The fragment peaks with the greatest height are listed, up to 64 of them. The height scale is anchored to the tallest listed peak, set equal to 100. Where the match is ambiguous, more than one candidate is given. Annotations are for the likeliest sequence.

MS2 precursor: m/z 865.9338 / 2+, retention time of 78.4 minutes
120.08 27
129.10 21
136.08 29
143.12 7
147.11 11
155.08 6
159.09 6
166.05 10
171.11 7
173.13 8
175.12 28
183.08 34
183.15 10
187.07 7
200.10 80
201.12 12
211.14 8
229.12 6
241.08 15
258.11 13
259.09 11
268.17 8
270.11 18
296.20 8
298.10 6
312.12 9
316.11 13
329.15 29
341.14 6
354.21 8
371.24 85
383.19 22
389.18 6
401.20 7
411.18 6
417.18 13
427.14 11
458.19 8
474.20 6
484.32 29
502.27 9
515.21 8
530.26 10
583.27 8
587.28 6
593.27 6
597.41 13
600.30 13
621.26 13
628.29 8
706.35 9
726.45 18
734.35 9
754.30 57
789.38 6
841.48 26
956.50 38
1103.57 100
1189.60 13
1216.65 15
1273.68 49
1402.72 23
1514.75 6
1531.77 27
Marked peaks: 120.08 = imm F; 143.12 = internal GI-CO; 171.11 = internal GI; 175.12 = y1; 183.08 = b2-NH3; 183.15 = internal LP-CO; 187.07 = internal EG; 200.10 = b2; 211.14 = internal LP; 241.08 = internal EE-H2O; 258.11 = internal QE; 259.09 = internal EE; 298.10 = internal EEG-H2O; 312.12 = b3-NH3; 316.11 = internal EEG; 329.15 = b3; 354.21 = y3-NH3; 371.24 = y3; 458.19 = b4; 484.32 = y4; 515.21 = b5; 597.41 = y5; 628.29 = b6; 726.45 = y6; 841.48 = y7; 956.50 = y8; 1103.57 = y9; 1216.65 = y10; 1273.68 = y11; 1402.72 = y12; 1514.75 = y13-NH3; 1531.77 = y13
First choice: AQEEGIFDDEILPVR
Estimated confidence: 99%
Elemental formula: C76H119N19O27 | Calculated mass: 1729.8523 Da | Share of listed intensity explained: 67% | Protein: acetyl-CoA C-acyltransferase (ACAA, D7FX87) | Organism: Ectocarpus siliculosus

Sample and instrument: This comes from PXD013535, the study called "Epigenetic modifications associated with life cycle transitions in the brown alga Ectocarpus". Source organism: Ectocarpus siliculosus. Conditions of this sample: strain: Ec32; material: histones from isolated nuclei; extract: acid-extracted histones, SDS-PAGE gel band, protease digest. Protein cleavage by trypsin. Setup: Q Exactive HF-X, HCD.